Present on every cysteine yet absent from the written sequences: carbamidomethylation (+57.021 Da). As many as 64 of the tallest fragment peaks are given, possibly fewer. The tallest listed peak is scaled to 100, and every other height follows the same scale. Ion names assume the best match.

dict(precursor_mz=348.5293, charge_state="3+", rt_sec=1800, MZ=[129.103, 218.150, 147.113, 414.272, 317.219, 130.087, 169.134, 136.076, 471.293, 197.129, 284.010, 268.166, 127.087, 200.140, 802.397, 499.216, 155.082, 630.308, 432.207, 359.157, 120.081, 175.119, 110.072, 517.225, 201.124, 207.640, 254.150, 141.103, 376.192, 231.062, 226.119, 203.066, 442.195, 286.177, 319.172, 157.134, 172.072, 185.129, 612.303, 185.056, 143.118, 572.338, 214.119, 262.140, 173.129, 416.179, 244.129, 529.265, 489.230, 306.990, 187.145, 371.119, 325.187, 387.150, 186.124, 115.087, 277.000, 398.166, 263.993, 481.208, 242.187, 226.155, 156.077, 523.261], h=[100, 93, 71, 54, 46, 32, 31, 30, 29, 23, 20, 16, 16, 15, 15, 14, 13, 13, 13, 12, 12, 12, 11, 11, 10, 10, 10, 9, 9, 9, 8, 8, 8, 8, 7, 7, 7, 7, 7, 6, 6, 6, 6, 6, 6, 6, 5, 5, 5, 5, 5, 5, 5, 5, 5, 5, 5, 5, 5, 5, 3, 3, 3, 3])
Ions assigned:
* 147.113 = y1+
* 218.150 = y2+
* 317.219 = y3+
* 414.272 = y4+
* 207.640 = y4++
* 471.293 = y5+
* 572.338 = y6+
* 802.397 = y8+
* 242.187 = b2+
* 630.308 = b6+
* 129.103 = y1-H2O+
* 130.087 = y1-NH3+
* 200.140 = y2-H2O+
* 201.124 = y2-NH3+
* 612.303 = b6-H2O+
* 127.087 = internal GP-CO
* 155.082 = internal GP
* 169.134 = internal PV-CO
* 197.129 = internal PV
* 203.066 = internal DD-CO
* 231.062 = internal DD
* 244.129 = internal KD
* 254.150 = internal GPV
* 268.166 = internal PVA
* 325.187 = internal GPVA
* 359.157 = internal KDD
Putative IDs:
1. IKDDTGPVAK (prob. 99%)
Mods: none
Matched intensity: 69%
Observed mass: 1042.566 Da

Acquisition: Derived from Homo sapiens. Conditions of this sample: strain: HEK293T; material: cells; method: Q Exactive, data-dependent MS/MS. The digest was prepared with trypsin. Precursors were fragmented using HCD.